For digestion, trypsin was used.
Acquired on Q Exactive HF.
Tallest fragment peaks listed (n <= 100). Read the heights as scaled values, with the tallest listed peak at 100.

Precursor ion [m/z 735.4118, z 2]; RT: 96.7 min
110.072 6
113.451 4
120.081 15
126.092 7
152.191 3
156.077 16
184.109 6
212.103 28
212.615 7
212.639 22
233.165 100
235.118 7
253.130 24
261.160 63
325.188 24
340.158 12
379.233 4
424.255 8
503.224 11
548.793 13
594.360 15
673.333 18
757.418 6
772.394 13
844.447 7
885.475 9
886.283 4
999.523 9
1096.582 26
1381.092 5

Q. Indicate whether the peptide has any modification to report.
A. Yes, namely acetylation on K8.

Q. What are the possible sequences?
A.
* FIIPNIVK[+42.0106]YSPH: 99%

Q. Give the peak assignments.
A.
233.165: a2
261.160: b2
212.103: PN internal
1096.582: y9
325.188: IPN internal
253.130: y2
673.333: y5
156.077: y1
594.360: PNIVK[+42.0106] internal
120.081: imm. F
772.394: y6
548.793: y9(2+)
340.158: y3
503.224: y4
885.475: y7
999.523: y8
424.255: PNIV internal
126.092: imm. K(ac)-NH3
235.118: y2-H2O
110.072: imm. H
184.109: PN-CO internal

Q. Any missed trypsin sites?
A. Missed sites: 0.